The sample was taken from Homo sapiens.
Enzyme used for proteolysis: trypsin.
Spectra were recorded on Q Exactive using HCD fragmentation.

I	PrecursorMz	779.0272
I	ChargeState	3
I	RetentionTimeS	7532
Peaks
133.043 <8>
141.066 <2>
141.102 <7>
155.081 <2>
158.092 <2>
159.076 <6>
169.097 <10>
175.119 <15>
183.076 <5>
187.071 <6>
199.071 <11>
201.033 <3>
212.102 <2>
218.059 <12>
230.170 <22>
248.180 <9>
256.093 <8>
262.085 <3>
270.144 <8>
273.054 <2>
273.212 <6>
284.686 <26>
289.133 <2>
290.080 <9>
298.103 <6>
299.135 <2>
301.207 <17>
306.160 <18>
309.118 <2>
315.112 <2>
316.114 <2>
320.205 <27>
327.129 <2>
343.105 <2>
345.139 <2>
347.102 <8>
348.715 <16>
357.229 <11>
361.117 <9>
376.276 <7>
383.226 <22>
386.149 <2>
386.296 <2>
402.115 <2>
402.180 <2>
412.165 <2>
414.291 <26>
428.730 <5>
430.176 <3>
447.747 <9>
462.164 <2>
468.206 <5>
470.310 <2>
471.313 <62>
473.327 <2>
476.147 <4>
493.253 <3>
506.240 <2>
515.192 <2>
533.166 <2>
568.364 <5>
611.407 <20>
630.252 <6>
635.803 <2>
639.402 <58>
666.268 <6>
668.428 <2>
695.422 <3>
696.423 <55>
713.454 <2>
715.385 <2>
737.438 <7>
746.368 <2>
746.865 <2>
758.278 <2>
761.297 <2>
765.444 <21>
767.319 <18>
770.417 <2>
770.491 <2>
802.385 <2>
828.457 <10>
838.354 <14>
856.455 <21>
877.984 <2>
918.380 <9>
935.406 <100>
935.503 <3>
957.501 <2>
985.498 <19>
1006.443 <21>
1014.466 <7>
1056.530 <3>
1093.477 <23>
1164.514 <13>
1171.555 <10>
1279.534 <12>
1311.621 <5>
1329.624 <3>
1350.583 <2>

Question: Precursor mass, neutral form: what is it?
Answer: Using (m/z − 1.00728) × 3, the mass is 2334.060 Da.

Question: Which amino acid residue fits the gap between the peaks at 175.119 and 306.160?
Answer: The match is methionine (M): gap 131.041, residue mass 131.040.

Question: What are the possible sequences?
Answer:
- (tmt)-ALGPAGC(cam)EADASAPATC(cam)AEMR (99%)

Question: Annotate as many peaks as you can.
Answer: y8 at 935.406 | b3 at 471.313 | b5 at 639.402 | b6 at 696.423 | b2 at 414.291 | y10 at 1093.477 | tag ion at 230.170 | b7 at 856.455 | y9 at 1006.443 | a5 at 611.407 | b8 at 985.498 | y2 at 306.160 | y6 at 767.319 | b1 at 301.207 | y1 at 175.119 | y7 at 838.354 | y11 at 1164.514 | y12 at 1279.534 | int. GC(cam) at 218.059 | a7 at 828.457 | b10 at 1171.555 | int. PA at 169.097 | int. C(cam)E at 290.080 | int. C(cam)EA at 361.117 | y8-NH3 at 918.380 | immonium C(cam) at 133.043 | int. GC(cam)E at 347.102 | int. PAT at 270.144 | int. PA-CO at 141.102 | int. AD at 187.071 | int. PATC(cam)AE at 630.252 | int. AS at 159.076 | a1 at 273.212 | int. EAD-H2O at 298.103 | y5 at 666.268 | y8++ at 468.206 | b4 at 568.364 | b12-H2O at 1311.621 | int. C(cam)EAD at 476.147 | int. TC(cam) at 262.085 | int. PATC(cam) at 430.176 | b12 at 1329.624 | b9 at 1056.530 | int. TC(cam)AE at 462.164 | a2 at 386.296 | y4 at 506.240 | int. PAGC(cam) at 386.149 | a6 at 668.428 | y13 at 1350.583 | int. PAGC(cam)E at 515.192 | y2-NH3 at 289.133 | a8 at 957.501 | int. EAD at 316.114 | int. AS-H2O at 141.066 | int. GP at 155.081 | int. ADAS at 345.139 | y1-NH3 at 158.092 | int. C(cam)EA-H2O at 343.105

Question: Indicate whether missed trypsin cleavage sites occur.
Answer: None were missed.

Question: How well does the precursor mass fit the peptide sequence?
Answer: Referenced to the computed m/z of 779.0275, the error is -0.3 ppm.

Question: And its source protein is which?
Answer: Agrin (AGRN, O00468), residues 885 to 905.

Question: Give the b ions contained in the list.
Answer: b1, b2, b3, b4, b5, b6, b7, b8, b9, b10 and b12.